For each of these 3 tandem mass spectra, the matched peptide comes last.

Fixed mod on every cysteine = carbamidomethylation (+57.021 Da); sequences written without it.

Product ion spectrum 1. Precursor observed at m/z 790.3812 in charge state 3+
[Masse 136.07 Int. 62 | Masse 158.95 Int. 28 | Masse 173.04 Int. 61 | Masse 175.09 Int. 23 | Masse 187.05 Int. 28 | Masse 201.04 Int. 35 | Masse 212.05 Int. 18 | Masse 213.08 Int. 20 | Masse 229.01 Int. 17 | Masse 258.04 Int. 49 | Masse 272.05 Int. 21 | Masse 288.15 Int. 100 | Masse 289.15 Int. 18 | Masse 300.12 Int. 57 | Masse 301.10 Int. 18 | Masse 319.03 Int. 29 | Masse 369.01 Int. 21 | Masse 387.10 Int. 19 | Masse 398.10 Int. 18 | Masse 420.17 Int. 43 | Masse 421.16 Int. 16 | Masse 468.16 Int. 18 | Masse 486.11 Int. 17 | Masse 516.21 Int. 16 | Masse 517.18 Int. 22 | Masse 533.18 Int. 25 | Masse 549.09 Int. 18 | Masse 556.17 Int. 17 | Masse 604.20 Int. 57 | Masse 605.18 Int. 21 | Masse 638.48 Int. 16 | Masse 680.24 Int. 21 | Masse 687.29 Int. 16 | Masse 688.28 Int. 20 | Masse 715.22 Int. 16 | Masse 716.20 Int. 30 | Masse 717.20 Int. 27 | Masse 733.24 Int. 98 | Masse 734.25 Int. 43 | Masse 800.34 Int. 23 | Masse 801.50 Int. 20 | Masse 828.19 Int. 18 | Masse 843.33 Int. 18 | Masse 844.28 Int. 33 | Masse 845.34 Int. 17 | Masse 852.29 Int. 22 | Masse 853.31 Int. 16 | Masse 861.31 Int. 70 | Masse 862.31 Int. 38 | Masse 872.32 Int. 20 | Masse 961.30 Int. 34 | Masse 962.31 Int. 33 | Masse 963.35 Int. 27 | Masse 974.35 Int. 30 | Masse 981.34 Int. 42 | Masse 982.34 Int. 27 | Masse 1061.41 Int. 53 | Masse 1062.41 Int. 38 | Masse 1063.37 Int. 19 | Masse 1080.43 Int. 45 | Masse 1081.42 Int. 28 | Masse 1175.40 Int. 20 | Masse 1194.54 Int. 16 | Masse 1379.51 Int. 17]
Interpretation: M(ox)ANTDLALDYALSLQESGGDIR
Confidence: very likely
Fragment ions:
[Masse 136.07 Int. 62 [imm(Y)] | Masse 158.95 Int. 28 [?] | Masse 173.04 Int. 61 [?] | Masse 175.09 Int. 23 [y1] | Masse 187.05 Int. 28 [?] | Masse 201.04 Int. 35 [b2-H2O] | Masse 212.05 Int. 18 [?] | Masse 213.08 Int. 20 [?] | Masse 229.01 Int. 17 [?] | Masse 258.04 Int. 49 [?] | Masse 272.05 Int. 21 [?] | Masse 288.15 Int. 100 [y2] | Masse 289.15 Int. 18 [?] | Masse 300.12 Int. 57 [?] | Masse 301.10 Int. 18 [?] | Masse 319.03 Int. 29 [?] | Masse 369.01 Int. 21 [?] | Masse 387.10 Int. 19 [?] | Masse 398.10 Int. 18 [?] | Masse 420.17 Int. 43 [?] | Masse 421.16 Int. 16 [?] | Masse 468.16 Int. 18 [?] | Masse 486.11 Int. 17 [?] | Masse 516.21 Int. 16 [?] | Masse 517.18 Int. 22 [y5] | Masse 533.18 Int. 25 [?] | Masse 549.09 Int. 18 [b5] | Masse 556.17 Int. 17 [?] | Masse 604.20 Int. 57 [y6] | Masse 605.18 Int. 21 [y6 isotope] | Masse 638.48 Int. 16 [?] | Masse 680.24 Int. 21 [?] | Masse 687.29 Int. 16 [?] | Masse 688.28 Int. 20 [?] | Masse 715.22 Int. 16 [b7-H2O or y7-H2O] | Masse 716.20 Int. 30 [b7-NH3 or y7-NH3] | Masse 717.20 Int. 27 [?] | Masse 733.24 Int. 98 [y7 or b7] | Masse 734.25 Int. 43 [?] | Masse 800.34 Int. 23 [?] | Masse 801.50 Int. 20 [?] | Masse 828.19 Int. 18 [?] | Masse 843.33 Int. 18 [y8-H2O] | Masse 844.28 Int. 33 [y8-NH3] | Masse 845.34 Int. 17 [y8-NH3 isotope] | Masse 852.29 Int. 22 [?] | Masse 853.31 Int. 16 [?] | Masse 861.31 Int. 70 [y8] | Masse 862.31 Int. 38 [y8 isotope] | Masse 872.32 Int. 20 [?] | Masse 961.30 Int. 34 [b9] | Masse 962.31 Int. 33 [?] | Masse 963.35 Int. 27 [?] | Masse 974.35 Int. 30 [y9] | Masse 981.34 Int. 42 [?] | Masse 982.34 Int. 27 [?] | Masse 1061.41 Int. 53 [y10] | Masse 1062.41 Int. 38 [y10 isotope] | Masse 1063.37 Int. 19 [?] | Masse 1080.43 Int. 45 [?] | Masse 1081.42 Int. 28 [?] | Masse 1175.40 Int. 20 [?] | Masse 1194.54 Int. 16 [?] | Masse 1379.51 Int. 17 [?]]

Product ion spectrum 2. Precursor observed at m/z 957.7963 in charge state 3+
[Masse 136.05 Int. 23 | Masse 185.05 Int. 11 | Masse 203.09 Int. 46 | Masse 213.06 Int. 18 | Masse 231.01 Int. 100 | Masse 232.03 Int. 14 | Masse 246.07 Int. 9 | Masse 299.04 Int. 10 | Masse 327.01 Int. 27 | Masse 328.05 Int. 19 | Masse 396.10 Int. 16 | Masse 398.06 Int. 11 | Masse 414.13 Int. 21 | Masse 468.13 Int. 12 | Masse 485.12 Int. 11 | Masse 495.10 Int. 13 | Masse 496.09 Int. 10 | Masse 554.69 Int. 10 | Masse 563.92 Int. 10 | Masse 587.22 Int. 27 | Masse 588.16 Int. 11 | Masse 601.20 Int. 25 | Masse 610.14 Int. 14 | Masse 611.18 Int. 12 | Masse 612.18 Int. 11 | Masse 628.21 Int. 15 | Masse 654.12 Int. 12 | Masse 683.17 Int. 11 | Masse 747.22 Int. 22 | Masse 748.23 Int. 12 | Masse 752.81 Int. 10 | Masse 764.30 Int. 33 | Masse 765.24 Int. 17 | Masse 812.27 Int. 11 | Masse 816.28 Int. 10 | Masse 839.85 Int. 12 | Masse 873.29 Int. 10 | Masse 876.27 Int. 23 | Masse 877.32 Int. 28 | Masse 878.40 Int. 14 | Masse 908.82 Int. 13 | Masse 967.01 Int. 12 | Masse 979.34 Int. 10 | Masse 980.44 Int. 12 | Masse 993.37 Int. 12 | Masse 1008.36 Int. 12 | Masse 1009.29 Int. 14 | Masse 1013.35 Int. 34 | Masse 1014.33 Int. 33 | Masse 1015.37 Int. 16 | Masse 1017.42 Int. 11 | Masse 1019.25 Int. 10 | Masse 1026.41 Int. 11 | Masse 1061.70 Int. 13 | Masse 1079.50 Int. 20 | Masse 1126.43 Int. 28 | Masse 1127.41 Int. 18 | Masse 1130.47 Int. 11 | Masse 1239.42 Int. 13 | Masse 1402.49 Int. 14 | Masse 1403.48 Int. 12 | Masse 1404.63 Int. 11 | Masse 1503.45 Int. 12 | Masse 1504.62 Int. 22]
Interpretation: TELPDNSVDAVNITYLLHECPDEVK
Confidence: very likely
Fragment ions:
[Masse 136.05 Int. 23 [imm(Y)] | Masse 185.05 Int. 11 [?] | Masse 203.09 Int. 46 [a2] | Masse 213.06 Int. 18 [b2-H2O] | Masse 231.01 Int. 100 [b2] | Masse 232.03 Int. 14 [?] | Masse 246.07 Int. 9 [y2] | Masse 299.04 Int. 10 [?] | Masse 327.01 Int. 27 [?] | Masse 328.05 Int. 19 [?] | Masse 396.10 Int. 16 [?] | Masse 398.06 Int. 11 [?] | Masse 414.13 Int. 21 [?] | Masse 468.13 Int. 12 [?] | Masse 485.12 Int. 11 [?] | Masse 495.10 Int. 13 [?] | Masse 496.09 Int. 10 [?] | Masse 554.69 Int. 10 [?] | Masse 563.92 Int. 10 [y9++] | Masse 587.22 Int. 27 [y5] | Masse 588.16 Int. 11 [y5 isotope] | Masse 601.20 Int. 25 [?] | Masse 610.14 Int. 14 [?] | Masse 611.18 Int. 12 [?] | Masse 612.18 Int. 11 [?] | Masse 628.21 Int. 15 [b12++] | Masse 654.12 Int. 12 [?] | Masse 683.17 Int. 11 [?] | Masse 747.22 Int. 22 [y6] | Masse 748.23 Int. 12 [y6 isotope] | Masse 752.81 Int. 10 [y12++] | Masse 764.30 Int. 33 [?] | Masse 765.24 Int. 17 [?] | Masse 812.27 Int. 11 [?] | Masse 816.28 Int. 10 [?] | Masse 839.85 Int. 12 [?] | Masse 873.29 Int. 10 [b16++] | Masse 876.27 Int. 23 [y7] | Masse 877.32 Int. 28 [?] | Masse 878.40 Int. 14 [?] | Masse 908.82 Int. 13 [?] | Masse 967.01 Int. 12 [?] | Masse 979.34 Int. 10 [?] | Masse 980.44 Int. 12 [?] | Masse 993.37 Int. 12 [?] | Masse 1008.36 Int. 12 [y17++] | Masse 1009.29 Int. 14 [?] | Masse 1013.35 Int. 34 [y8] | Masse 1014.33 Int. 33 [?] | Masse 1015.37 Int. 16 [?] | Masse 1017.42 Int. 11 [?] | Masse 1019.25 Int. 10 [?] | Masse 1026.41 Int. 11 [?] | Masse 1061.70 Int. 13 [?] | Masse 1079.50 Int. 20 [?] | Masse 1126.43 Int. 28 [y9] | Masse 1127.41 Int. 18 [y9 isotope] | Masse 1130.47 Int. 11 [?] | Masse 1239.42 Int. 13 [y10] | Masse 1402.49 Int. 14 [y11] | Masse 1403.48 Int. 12 [y11 isotope] | Masse 1404.63 Int. 11 [?] | Masse 1503.45 Int. 12 [?] | Masse 1504.62 Int. 22 [?]]

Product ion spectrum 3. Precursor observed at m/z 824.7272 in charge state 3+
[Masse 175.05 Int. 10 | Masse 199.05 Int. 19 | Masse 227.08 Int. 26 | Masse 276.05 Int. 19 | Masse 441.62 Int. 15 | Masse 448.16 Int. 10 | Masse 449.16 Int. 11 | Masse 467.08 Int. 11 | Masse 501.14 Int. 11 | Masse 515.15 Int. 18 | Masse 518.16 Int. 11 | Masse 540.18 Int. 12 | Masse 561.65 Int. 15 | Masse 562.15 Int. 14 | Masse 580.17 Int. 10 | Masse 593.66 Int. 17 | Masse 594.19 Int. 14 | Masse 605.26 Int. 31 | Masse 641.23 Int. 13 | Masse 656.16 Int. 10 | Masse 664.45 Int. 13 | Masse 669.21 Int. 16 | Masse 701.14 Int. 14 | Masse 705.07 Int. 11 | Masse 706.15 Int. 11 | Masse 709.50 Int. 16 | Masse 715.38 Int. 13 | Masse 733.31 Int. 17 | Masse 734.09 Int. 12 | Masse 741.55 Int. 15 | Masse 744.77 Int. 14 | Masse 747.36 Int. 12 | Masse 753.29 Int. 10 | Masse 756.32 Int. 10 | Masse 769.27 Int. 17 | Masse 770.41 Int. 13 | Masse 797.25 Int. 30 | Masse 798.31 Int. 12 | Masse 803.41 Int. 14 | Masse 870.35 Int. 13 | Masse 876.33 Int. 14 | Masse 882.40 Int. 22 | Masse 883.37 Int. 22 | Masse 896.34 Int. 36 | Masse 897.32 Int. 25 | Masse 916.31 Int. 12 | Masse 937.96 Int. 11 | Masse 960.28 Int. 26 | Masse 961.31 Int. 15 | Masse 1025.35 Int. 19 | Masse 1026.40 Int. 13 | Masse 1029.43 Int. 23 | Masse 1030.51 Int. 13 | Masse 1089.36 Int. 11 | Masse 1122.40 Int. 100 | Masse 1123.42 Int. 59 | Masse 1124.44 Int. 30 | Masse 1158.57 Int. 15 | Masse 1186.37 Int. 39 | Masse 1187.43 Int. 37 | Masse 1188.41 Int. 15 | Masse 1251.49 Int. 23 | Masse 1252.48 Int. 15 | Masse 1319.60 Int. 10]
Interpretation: IKDHFQLFQEPEYQEM(ox)FAR
Confidence: near certain
Fragment ions:
[Masse 175.05 Int. 10 [y1] | Masse 199.05 Int. 19 [?] | Masse 227.08 Int. 26 [?] | Masse 276.05 Int. 19 [?] | Masse 441.62 Int. 15 [b7++] | Masse 448.16 Int. 10 [?] | Masse 449.16 Int. 11 [?] | Masse 467.08 Int. 11 [?] | Masse 501.14 Int. 11 [?] | Masse 515.15 Int. 18 [b8++] | Masse 518.16 Int. 11 [?] | Masse 540.18 Int. 12 [y4] | Masse 561.65 Int. 15 [?] | Masse 562.15 Int. 14 [?] | Masse 580.17 Int. 10 [?] | Masse 593.66 Int. 17 [y9++] | Masse 594.19 Int. 14 [?] | Masse 605.26 Int. 31 [?] | Masse 641.23 Int. 13 [b5] | Masse 656.16 Int. 10 [?] | Masse 664.45 Int. 13 [?] | Masse 669.21 Int. 16 [y5] | Masse 701.14 Int. 14 [?] | Masse 705.07 Int. 11 [?] | Masse 706.15 Int. 11 [y16+++] | Masse 709.50 Int. 16 [?] | Masse 715.38 Int. 13 [?] | Masse 733.31 Int. 17 [?] | Masse 734.09 Int. 12 [?] | Masse 741.55 Int. 15 [?] | Masse 744.77 Int. 14 [?] | Masse 747.36 Int. 12 [?] | Masse 753.29 Int. 10 [?] | Masse 756.32 Int. 10 [?] | Masse 769.27 Int. 17 [b6] | Masse 770.41 Int. 13 [?] | Masse 797.25 Int. 30 [y6] | Masse 798.31 Int. 12 [y6 isotope] | Masse 803.41 Int. 14 [?] | Masse 870.35 Int. 13 [?] | Masse 876.33 Int. 14 [?] | Masse 882.40 Int. 22 [b7] | Masse 883.37 Int. 22 [?] | Masse 896.34 Int. 36 [?] | Masse 897.32 Int. 25 [?] | Masse 916.31 Int. 12 [y14++] | Masse 937.96 Int. 11 [?] | Masse 960.28 Int. 26 [y7] | Masse 961.31 Int. 15 [y7 isotope] | Masse 1025.35 Int. 19 [?] | Masse 1026.40 Int. 13 [?] | Masse 1029.43 Int. 23 [b8] | Masse 1030.51 Int. 13 [b8 isotope] | Masse 1089.36 Int. 11 [y8] | Masse 1122.40 Int. 100 [?] | Masse 1123.42 Int. 59 [?] | Masse 1124.44 Int. 30 [?] | Masse 1158.57 Int. 15 [?] | Masse 1186.37 Int. 39 [y9] | Masse 1187.43 Int. 37 [y9 isotope] | Masse 1188.41 Int. 15 [?] | Masse 1251.49 Int. 23 [?] | Masse 1252.48 Int. 15 [?] | Masse 1319.60 Int. 10 [?]]

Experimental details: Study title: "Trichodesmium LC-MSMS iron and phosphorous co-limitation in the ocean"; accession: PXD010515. Biological source: Trichodesmium erythraeum IMS101. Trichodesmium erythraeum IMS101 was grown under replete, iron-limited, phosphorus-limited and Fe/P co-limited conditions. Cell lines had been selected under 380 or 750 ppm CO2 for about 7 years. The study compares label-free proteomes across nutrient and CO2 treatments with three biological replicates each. Sample conditions: strain: IMS101. enzyme=trypsin. Which instrument? Orbitrap Fusion. Expect fragment mass errors of up to 0.5 m/z.